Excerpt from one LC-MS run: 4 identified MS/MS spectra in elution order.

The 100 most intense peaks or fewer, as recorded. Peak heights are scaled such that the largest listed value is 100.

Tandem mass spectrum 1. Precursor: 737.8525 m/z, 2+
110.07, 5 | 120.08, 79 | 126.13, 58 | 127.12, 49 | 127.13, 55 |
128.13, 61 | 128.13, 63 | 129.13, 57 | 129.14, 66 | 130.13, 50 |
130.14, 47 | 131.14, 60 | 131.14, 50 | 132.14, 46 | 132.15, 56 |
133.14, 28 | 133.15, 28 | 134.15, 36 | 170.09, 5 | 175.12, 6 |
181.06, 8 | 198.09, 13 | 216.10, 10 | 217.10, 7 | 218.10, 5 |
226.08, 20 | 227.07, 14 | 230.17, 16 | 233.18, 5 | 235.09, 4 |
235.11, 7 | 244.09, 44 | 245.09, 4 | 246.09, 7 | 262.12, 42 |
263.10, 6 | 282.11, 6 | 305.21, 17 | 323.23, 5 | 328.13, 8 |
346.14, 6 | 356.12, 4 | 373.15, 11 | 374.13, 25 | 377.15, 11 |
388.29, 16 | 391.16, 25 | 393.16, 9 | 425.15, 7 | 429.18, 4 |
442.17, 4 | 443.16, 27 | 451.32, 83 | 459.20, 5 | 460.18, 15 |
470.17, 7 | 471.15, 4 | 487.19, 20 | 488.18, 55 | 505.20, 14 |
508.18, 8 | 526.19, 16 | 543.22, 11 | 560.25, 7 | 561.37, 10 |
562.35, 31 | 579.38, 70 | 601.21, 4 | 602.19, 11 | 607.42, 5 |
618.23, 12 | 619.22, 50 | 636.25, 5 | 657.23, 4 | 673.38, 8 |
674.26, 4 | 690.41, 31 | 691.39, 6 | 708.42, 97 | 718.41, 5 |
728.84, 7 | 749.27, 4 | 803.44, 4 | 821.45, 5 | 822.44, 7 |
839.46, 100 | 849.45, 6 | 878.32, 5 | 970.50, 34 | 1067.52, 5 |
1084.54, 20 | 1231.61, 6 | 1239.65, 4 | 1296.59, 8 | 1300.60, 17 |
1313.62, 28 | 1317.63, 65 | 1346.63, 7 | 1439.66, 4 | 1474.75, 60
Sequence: QDFNMMEQK[TMTpro] (very high, 99%)
Mods: a TMTpro tag on K9 | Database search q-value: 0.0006 | Neutral mass: 1473.690 Da
Peaks accounted for:
immonium F	120.08
tag reporter	126.13
tag reporter	127.12
tag reporter	127.13
tag reporter	128.13
tag reporter	128.13
tag reporter	129.13
tag reporter	129.14
tag reporter	130.13
tag reporter	130.14
tag reporter	131.14
tag reporter	131.14
tag reporter	132.14
tag reporter	132.15
tag reporter	133.14
tag reporter	133.15
tag reporter	134.15
a2	216.10
int. NM-CO	218.10
b2-H2O	226.08
b2-NH3	227.07
int. DF-CO	235.11
b2	244.09
int. NM	246.09
int. FN	262.12
int. DF	263.10
whole tag	305.21
b3-H2O	373.15
b3-NH3	374.13
int. DFN	377.15
b3	391.16
int. FNM	393.16
y1	451.32
b4-H2O	487.19
b4-NH3	488.18
b4	505.20
int. DFNM	508.18
y2-H2O	561.37
y2-NH3	562.35
y2	579.38
b5-H2O	618.23
b5-NH3	619.22
b5	636.25
y3-H2O	690.41
y3-NH3	691.39
y3	708.42
parent-H2O^2	728.84
b6-H2O	749.27
y4-H2O	821.45
y4-NH3	822.44
y4	839.46
b7-H2O	878.32
y5	970.50
y6-NH3	1067.52
y6	1084.54
y7	1231.61
y8	1346.63

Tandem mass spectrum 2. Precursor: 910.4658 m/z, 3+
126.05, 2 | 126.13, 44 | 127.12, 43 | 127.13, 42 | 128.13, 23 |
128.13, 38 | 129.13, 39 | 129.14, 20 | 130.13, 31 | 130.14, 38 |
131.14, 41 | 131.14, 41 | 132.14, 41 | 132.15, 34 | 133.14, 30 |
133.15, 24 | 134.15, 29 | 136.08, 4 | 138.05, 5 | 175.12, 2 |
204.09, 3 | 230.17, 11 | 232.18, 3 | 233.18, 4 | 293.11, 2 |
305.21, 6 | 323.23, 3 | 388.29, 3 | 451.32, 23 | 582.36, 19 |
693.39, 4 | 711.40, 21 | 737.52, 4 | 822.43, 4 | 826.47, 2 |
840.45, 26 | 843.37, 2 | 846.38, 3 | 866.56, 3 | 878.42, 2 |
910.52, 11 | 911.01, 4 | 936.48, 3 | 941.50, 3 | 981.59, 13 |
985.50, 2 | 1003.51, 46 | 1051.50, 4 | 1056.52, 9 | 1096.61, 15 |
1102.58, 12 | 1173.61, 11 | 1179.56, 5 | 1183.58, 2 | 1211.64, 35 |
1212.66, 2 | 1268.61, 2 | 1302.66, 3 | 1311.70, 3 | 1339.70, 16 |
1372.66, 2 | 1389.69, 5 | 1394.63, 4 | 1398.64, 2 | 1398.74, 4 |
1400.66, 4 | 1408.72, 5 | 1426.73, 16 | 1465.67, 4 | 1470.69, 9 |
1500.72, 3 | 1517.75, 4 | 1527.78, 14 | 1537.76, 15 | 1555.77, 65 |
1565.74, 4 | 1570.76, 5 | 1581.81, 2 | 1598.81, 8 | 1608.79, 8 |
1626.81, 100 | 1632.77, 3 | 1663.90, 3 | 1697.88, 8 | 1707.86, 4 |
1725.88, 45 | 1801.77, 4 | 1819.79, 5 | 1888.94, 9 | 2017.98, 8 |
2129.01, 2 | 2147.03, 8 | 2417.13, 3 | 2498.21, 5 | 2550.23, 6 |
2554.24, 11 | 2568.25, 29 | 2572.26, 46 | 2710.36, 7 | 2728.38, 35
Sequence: [TMTpro]-K[TMTpro]EDDDQSEAVYEEMK[TMTpro] via the M+1 peak (very high, 99%)
Mods: a TMTpro tag on the N-terminus, a TMTpro tag on K1 and a TMTpro tag on K15 | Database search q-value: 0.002 | Neutral mass: 2728.376 Da (M+1 peak)
Peaks accounted for:
tag reporter	126.13
tag reporter	127.12
tag reporter	127.13
tag reporter	128.13
tag reporter	128.13
tag reporter	129.13
tag reporter	129.14
tag reporter	130.13
tag reporter	130.14
tag reporter	131.14
tag reporter	131.14
tag reporter	132.14
tag reporter	132.15
tag reporter	133.14
tag reporter	133.15
tag reporter	134.15
immonium Y	136.08
int. YE	293.11
whole tag	305.21
y1	451.32
y2	582.36
y3-H2O	693.39
y3	711.40
b1	737.52
y4-H2O	822.43
y4	840.45
b2	866.56
b3	981.59
y5-H2O	985.50
y5	1003.51
b4	1096.61
y6	1102.58
y7	1173.61
b5	1211.64
y8	1302.66
a6	1311.70
b6	1339.70
y9-NH3	1372.66
y9	1389.69
a7	1398.74
b7-H2O	1408.72
b7	1426.73
y10-NH3	1500.72
y10	1517.75
a8	1527.78
b8-H2O	1537.76
b8	1555.77
a9	1598.81
b9-H2O	1608.79
b9	1626.81
y11	1632.77
a10	1697.88
b10-H2O	1707.86
b10	1725.88
b11	1888.94
b12	2017.98
b13-H2O	2129.01
b13	2147.03
parent	2728.38

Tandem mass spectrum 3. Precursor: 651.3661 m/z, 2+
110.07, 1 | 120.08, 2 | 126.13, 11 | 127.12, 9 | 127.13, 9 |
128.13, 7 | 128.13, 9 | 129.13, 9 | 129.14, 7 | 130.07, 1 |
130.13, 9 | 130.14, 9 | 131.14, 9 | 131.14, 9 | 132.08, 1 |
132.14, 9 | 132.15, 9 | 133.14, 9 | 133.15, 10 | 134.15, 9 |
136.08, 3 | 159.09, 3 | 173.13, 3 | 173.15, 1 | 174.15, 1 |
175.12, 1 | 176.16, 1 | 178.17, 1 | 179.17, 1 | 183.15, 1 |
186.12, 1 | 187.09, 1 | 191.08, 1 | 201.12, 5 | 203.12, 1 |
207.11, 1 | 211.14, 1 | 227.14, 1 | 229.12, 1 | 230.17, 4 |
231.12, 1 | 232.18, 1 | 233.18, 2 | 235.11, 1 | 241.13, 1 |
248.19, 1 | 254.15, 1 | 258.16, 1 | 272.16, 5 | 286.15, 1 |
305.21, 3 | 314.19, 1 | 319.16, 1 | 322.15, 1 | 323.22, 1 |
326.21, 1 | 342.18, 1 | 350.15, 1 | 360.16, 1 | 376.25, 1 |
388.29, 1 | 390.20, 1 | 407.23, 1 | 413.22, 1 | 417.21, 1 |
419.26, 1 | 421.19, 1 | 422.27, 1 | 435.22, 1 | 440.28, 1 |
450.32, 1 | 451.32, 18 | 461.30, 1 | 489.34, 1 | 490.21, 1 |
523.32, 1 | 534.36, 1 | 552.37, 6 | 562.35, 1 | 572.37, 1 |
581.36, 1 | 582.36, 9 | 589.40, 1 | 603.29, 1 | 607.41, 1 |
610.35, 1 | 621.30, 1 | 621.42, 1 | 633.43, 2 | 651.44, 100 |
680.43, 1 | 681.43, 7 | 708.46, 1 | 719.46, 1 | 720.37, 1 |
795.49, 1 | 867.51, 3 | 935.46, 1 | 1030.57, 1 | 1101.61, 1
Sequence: SLAYWVMK[TMTpro] (very high, 99%)
Mods: a TMTpro tag on K8 | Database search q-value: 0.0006 | Neutral mass: 1300.718 Da
Peaks accounted for:
tag reporter	126.13
tag reporter	127.12
tag reporter	127.13
tag reporter	128.13
tag reporter	128.13
tag reporter	129.13
tag reporter	129.14
tag reporter	130.13
tag reporter	130.14
tag reporter	131.14
tag reporter	131.14
tag reporter	132.14
tag reporter	132.15
tag reporter	133.14
tag reporter	133.15
tag reporter	134.15
immonium Y	136.08
immonium W	159.09
a2	173.13
b2	201.12
int. VM-CO	203.12
int. AY-CO	207.11
int. VM	231.12
int. AY	235.11
b3-H2O	254.15
int. WV-CO	258.16
b3	272.16
int. WV	286.15
whole tag	305.21
int. YW-CO	322.15
int. YW	350.15
a4	407.23
b4-H2O	417.21
int. AYW	421.19
b4	435.22
y1	451.32
y2	582.36
b5-H2O	603.29
b5	621.30
y3	681.43
b6	720.37
y4	867.51
y5	1030.57
y6	1101.61

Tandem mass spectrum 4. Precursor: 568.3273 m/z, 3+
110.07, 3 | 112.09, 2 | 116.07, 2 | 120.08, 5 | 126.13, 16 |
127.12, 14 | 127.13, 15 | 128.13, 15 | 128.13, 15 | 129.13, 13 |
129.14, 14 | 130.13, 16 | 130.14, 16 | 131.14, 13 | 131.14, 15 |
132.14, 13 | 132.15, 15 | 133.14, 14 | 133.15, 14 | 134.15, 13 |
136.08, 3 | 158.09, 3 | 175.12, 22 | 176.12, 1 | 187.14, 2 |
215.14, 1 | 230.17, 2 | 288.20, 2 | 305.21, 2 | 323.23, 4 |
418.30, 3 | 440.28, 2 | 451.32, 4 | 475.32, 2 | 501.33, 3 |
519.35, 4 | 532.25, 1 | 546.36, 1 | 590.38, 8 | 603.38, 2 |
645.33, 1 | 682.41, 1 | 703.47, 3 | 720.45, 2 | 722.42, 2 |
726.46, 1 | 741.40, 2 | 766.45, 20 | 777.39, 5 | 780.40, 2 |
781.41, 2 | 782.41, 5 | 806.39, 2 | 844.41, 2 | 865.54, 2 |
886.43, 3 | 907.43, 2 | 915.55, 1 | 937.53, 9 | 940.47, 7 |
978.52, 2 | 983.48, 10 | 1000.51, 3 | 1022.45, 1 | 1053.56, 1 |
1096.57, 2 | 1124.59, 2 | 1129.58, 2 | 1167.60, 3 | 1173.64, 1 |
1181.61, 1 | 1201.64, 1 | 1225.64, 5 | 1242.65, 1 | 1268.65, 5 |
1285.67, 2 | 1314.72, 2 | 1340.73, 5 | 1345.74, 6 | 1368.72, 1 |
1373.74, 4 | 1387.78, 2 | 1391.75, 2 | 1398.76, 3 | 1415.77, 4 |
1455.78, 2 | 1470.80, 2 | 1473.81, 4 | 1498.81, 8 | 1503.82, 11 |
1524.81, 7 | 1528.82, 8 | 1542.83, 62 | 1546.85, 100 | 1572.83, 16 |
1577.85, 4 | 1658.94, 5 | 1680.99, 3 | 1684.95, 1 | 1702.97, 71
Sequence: [TMTpro]-LTALPDYTLTLR + a sodium ion in place of a proton (+21.982 Da) (site open) (high, 90%)
Neutral mass: 1701.960 Da
Peaks accounted for:
immonium R-NH3	112.09
tag reporter	126.13
tag reporter	127.12
tag reporter	127.13
tag reporter	128.13
tag reporter	128.13
tag reporter	129.13
tag reporter	129.14
tag reporter	130.13
tag reporter	130.14
tag reporter	131.14
tag reporter	131.14
tag reporter	132.14
tag reporter	132.15
tag reporter	133.14
tag reporter	133.15
tag reporter	134.15
immonium Y	136.08
y1-NH3	158.09
y1	175.12
y1 iso1	176.12
y2	288.20
whole tag	305.21
b1	418.30
b2-H2O	501.33
b2	519.35
b3	590.38
y5	603.38
b4	703.47
y6	766.45
y7-NH3	886.43
b6	937.53
y8-NH3	983.48
y8	1000.51
y9-NH3	1096.57
y10-NH3	1167.60
a8	1173.64
b8	1201.64
y11-NH3	1268.65
y11	1285.67
b9	1314.72
a10	1387.78
b10	1415.77
parent	1702.97

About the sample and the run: Taxonomy: Rattus norvegicus. Experimental condition: material: hippocampus; time: young adult (8 weeks old at start); tmt mix: ethanol gavage and water gavage rats; fraction: 13. The peptides come from proteins digested with trypsin. Instrument = Q Exactive HF.